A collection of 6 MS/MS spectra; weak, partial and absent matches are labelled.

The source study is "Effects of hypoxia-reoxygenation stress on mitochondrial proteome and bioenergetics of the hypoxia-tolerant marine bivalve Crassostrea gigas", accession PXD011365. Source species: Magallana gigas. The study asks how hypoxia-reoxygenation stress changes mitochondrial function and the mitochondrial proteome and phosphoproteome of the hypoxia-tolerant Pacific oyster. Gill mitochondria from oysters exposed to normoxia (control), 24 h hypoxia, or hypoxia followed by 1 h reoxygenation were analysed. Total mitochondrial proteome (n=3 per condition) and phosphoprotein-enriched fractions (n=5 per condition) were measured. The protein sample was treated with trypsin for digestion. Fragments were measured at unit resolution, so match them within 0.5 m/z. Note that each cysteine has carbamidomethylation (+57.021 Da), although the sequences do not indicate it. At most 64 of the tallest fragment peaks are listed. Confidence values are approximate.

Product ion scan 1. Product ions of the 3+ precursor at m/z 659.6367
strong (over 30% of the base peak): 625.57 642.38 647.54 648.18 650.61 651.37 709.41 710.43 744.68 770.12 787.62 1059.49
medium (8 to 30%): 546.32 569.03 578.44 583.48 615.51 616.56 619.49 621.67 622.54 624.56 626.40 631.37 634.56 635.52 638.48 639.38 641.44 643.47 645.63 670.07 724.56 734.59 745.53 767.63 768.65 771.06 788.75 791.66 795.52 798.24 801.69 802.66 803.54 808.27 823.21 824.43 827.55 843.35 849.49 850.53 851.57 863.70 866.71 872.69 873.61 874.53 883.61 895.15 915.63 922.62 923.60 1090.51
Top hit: no confident match

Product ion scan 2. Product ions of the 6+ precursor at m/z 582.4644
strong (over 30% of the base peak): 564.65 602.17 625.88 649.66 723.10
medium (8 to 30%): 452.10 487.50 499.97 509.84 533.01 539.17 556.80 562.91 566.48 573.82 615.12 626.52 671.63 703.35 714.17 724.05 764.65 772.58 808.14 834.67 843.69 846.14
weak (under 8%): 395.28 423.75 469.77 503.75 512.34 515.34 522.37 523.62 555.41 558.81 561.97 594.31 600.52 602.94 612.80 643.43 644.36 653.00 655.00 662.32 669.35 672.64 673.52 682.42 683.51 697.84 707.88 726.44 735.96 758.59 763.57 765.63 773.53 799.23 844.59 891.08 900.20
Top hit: FDHVYPGTANKDVVAALYGELGKPGFSELHEK with an M+1 precursor (prob. 85%)
Modifications: none; Monoisotopic mass: 3487.7412 Da; Intensity explained: 46%
What each peak is:
b16+++ 562.91
y16+++ 602.17
y11++ 615.12
y17+++ 625.88
y18+++ 649.66
b5 662.32
y12++ 671.63
b13++ 723.10
y14++ 764.65
b14++ 772.58
b15++ 808.14
y23+++ or b16-H2O++ 834.67
b16++ 843.69
y15++ 846.14

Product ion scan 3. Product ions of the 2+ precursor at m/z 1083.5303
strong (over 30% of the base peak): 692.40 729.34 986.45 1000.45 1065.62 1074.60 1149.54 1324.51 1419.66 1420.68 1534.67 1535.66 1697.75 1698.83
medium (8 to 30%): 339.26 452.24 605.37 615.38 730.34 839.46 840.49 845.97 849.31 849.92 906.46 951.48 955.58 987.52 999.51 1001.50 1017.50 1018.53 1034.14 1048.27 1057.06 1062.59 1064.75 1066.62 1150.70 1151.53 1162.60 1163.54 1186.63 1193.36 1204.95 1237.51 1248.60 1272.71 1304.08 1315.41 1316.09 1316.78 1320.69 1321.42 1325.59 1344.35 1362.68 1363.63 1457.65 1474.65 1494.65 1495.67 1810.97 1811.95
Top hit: QQVLYN(deam)GNVYFFSPYPTK (prob. 95%)
Modifications: deamidation on N6; Monoisotopic mass: 2165.0470 Da; Intensity explained: 67%; Species: Magallana gigas
What each peak is:
b3-NH3 339.26
b4-NH3 452.24
y5 605.37
b5-NH3 615.38
y6 692.40
b6-H2O 729.34
y7 839.46
y7 isotope 840.49
y14++ 849.31
y16++ 955.58
y8 986.45
y8 isotope 987.52
b9-H2O 999.51
b9-NH3 1000.45
b9-NH3 isotope 1001.50
b9 1017.50
parent-H2O++ 1074.60
y9 1149.54
y9 isotope 1150.70
b10-H2O 1162.60
b10-NH3 1163.54
y10 1248.60
y11 1362.68
y11 isotope 1363.63
y12 1419.66
y12 isotope 1420.68
b12-NH3 1457.65
b12 1474.65
y13 1534.67
y13 isotope 1535.66
y14 1697.75
y14 isotope 1698.83
y15 1810.97
y15 isotope 1811.95

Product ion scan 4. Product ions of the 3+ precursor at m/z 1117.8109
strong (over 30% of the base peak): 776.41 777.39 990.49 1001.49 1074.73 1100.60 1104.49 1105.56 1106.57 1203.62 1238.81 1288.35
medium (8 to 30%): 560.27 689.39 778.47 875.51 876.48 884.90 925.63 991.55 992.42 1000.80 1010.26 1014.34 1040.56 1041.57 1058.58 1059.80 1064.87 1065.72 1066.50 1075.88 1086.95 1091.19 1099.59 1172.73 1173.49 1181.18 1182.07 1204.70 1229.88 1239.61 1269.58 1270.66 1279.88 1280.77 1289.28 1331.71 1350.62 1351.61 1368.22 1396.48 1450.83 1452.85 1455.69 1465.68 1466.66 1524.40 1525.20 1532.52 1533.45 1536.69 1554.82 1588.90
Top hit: TGKPPVNDDDDDWETEADFVNDVSEQEQR with an M+1 precursor (prob. 65%); or TGKPPVN(deam)DDDDDWETEADFVNDVSEQEQR (prob. 20%)
Deamidation and a 13C precursor both add about 1 Da.
What each peak is for the first candidate:
y4 560.27
y5 689.39
y6 776.41
y6 isotope 777.39
y7 875.51
y7 isotope 876.48
y8 990.49
b18++ 1000.80
y17++ 1041.57
b19++ 1074.73
y9 1104.49
b21++ 1181.18
y10 1203.62
y10 isotope 1204.70
b22++ 1238.81
b12 1269.58
b23++ 1288.35
b24++ 1331.71
y11 1350.62
y11 isotope 1351.61
b13 1455.69
y12 1465.68
y12 isotope 1466.66
y26++ 1532.52
y13 1536.69
b28++ 1588.90

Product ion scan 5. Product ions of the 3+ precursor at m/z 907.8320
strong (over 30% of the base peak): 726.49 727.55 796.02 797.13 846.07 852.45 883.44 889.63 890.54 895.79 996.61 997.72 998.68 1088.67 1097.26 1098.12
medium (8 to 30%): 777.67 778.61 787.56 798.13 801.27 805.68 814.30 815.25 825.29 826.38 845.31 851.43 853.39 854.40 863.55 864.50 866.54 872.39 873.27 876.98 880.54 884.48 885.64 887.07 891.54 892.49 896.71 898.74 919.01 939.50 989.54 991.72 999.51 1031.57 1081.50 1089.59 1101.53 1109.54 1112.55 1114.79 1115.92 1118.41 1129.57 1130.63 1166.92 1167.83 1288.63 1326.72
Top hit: LIADN(deam)LVEDGATIQTGIGNVPAAVLQK (prob. 70%)
What each peak is:
y7 726.49
y7 isotope 727.55
b15++ 778.61
y16++ 805.68
b17++ 863.55
y9 939.50
y20++ 991.72
y10 996.61
b20++ 998.68
b11 1112.55
b23++ 1118.41
b13 1326.72

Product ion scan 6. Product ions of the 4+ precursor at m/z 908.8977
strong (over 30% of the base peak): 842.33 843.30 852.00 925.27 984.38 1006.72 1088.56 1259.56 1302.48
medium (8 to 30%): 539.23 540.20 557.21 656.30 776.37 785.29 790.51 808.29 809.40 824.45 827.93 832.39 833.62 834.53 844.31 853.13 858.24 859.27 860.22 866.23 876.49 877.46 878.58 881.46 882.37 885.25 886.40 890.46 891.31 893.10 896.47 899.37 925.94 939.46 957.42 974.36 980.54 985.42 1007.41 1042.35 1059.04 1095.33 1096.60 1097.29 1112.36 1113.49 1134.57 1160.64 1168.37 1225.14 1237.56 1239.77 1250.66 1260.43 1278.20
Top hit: YREDEDEKANMFNMTHEDN(deam)GAGPVMYEIPTK (prob. 30%); or YREDEDEKANMFNMTHEDNGAGPVMYEIPTK with an M+1 precursor (prob. 10%); or YREDEDEKANMFN(deam)MTHEDNGAGPVMYEIPTK (prob. 5%)
What each peak is for the first candidate:
b6 808.29
b6 isotope 809.40
y7 881.46
y7 isotope 882.37
y8 980.54
b16++ 1006.72
y10 1134.57